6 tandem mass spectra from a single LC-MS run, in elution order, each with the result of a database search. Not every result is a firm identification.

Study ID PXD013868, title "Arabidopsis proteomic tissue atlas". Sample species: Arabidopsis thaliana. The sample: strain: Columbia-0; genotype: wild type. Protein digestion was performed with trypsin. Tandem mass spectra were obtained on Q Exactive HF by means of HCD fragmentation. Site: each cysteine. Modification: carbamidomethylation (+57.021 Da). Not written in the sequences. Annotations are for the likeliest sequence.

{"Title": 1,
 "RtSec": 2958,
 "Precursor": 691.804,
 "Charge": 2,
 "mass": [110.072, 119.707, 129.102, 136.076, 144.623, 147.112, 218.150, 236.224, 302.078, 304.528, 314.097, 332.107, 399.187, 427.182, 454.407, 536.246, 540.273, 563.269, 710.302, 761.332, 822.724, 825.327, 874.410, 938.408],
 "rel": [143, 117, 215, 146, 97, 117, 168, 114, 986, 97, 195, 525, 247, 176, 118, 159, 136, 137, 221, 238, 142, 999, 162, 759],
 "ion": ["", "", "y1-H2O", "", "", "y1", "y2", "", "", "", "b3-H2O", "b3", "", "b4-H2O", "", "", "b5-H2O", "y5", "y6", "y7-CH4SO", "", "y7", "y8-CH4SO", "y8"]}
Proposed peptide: ESDLLDM(ox)SEEAK
Est. probability: 99%
PTMs: oxidation on M7
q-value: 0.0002
Precursor neutral mass: 1381.593 Da

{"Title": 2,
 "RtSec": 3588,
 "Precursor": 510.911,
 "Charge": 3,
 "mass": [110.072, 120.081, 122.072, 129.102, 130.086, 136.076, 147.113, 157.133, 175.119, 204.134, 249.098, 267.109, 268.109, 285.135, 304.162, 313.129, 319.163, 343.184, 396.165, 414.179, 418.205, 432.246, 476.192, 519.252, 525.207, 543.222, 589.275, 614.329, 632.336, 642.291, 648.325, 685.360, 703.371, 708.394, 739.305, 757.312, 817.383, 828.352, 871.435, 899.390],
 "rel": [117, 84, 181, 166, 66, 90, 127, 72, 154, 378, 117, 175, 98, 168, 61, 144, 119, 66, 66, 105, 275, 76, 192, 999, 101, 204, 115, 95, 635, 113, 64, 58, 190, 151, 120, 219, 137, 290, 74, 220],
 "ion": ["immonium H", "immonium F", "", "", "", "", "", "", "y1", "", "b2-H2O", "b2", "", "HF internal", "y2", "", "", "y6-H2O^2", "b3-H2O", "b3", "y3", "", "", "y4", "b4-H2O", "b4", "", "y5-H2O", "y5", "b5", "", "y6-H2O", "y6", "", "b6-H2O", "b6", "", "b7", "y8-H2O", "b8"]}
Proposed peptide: EHFEVDAALTNER
Est. probability: 99%
PTMs: none
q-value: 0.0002
Precursor neutral mass: 1529.711 Da

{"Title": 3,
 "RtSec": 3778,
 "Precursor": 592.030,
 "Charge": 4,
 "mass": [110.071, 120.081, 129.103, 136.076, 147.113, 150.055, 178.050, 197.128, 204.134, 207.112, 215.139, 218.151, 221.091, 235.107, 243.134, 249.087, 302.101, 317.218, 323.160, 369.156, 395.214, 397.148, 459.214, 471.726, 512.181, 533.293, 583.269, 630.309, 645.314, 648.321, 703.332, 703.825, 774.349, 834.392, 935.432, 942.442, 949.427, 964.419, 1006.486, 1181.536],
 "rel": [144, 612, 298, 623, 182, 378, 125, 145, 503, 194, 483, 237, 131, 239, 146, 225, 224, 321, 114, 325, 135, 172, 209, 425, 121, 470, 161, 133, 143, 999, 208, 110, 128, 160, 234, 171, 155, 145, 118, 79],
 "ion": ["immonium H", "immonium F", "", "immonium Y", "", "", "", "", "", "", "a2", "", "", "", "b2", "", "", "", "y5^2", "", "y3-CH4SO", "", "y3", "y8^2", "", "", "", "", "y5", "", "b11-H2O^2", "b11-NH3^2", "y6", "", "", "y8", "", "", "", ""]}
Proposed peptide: ELFYSFHRDEVPAESVM(ox)HR
Est. probability: 90%
PTMs: oxidation on M17
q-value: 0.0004
Precursor neutral mass: 2364.091 Da

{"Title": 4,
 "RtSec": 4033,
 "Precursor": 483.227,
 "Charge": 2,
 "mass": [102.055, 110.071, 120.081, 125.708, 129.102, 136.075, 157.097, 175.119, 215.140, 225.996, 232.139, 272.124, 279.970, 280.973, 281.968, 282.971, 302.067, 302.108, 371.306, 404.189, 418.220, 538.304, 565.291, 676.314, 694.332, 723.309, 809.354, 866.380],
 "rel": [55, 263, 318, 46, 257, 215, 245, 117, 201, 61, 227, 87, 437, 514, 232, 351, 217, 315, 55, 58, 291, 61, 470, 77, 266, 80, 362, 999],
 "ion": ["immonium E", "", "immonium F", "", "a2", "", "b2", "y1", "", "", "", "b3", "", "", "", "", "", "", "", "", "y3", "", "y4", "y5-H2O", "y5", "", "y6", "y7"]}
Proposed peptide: VGDEFGWR
Est. probability: 99%
PTMs: none
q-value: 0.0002
Precursor neutral mass: 964.439 Da

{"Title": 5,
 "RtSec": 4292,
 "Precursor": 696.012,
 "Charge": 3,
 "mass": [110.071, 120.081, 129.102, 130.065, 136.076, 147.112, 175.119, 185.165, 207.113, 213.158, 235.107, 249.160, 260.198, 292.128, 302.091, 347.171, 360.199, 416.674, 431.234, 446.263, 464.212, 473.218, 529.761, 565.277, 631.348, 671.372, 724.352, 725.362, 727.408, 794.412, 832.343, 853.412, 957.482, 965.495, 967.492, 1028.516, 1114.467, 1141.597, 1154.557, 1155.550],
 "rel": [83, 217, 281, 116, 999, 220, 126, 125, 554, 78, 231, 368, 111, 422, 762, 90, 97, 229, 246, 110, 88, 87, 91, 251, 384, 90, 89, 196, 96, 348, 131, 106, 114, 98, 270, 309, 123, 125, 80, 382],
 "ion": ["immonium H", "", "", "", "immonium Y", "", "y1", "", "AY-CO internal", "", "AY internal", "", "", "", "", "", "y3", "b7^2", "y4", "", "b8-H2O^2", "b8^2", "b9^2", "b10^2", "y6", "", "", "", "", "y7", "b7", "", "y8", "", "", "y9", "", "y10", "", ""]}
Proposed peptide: EMEHPAHILAYYSLAGQR
Est. probability: 99%
PTMs: none
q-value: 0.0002
Precursor neutral mass: 2085.014 Da

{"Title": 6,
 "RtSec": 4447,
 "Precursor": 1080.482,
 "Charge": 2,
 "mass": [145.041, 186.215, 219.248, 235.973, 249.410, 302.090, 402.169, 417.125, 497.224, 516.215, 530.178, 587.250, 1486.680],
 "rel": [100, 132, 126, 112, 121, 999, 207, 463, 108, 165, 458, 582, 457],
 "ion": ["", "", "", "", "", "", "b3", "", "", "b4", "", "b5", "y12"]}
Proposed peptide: (ac)-MDLNASPQPEEDDEPFKR
Est. probability: 60%
Precursor neutral mass: 2158.949 Da